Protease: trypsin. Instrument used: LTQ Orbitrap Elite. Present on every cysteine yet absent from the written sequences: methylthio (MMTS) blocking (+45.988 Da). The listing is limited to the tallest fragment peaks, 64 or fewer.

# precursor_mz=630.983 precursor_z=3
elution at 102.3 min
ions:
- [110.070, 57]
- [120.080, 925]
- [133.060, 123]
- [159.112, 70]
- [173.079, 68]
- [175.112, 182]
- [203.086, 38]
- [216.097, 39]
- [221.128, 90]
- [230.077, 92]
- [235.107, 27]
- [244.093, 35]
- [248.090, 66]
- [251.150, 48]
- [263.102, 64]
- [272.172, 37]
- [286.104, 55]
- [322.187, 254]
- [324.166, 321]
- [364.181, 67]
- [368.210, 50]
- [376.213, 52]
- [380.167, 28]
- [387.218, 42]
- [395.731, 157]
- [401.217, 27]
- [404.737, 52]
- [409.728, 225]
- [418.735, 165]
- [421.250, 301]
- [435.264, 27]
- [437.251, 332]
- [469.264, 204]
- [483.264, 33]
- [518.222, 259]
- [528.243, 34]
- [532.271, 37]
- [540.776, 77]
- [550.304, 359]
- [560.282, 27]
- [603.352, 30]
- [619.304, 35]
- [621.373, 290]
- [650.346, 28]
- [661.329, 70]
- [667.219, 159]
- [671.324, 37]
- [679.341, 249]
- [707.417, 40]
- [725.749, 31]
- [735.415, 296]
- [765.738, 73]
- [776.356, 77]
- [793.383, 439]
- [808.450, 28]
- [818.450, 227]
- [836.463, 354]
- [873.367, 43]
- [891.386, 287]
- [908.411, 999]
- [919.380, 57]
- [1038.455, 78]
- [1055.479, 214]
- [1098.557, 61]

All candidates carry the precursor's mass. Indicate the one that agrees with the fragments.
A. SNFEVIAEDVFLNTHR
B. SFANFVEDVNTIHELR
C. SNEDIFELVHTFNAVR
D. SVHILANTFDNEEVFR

It is D, SVHILANTFDNEEVFR. How many b and y ions does each candidate match? 0 for A, 1 for B, 0 for C and 16 for D.

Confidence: 0.99
Peak identities:
H immonium: 110.070
F immonium: 120.080
a2: 159.112
NT internal: 216.097
DN internal: 230.077
FD-CO internal: 235.107
NE internal: 244.093
HI internal: 251.150
FD internal: 263.102
y2: 322.187
b3: 324.166
b7 2+: 368.210
b8-H2O 2+: 409.728
b8 2+: 418.735
b4: 437.251
b9-H2O 2+: 483.264
y8 2+: 528.243
b10-H2O 2+: 540.776
y4: 550.304
b6: 621.373
y5-H2O: 661.329
b12 2+: 671.324
y5: 679.341
a7: 707.417
b7: 735.415
y6-NH3: 776.356
y6: 793.383
b8-H2O: 818.450
b8: 836.463
y7-NH3: 891.386
y7: 908.411
y8-NH3: 1038.455
y8: 1055.479
b10: 1098.557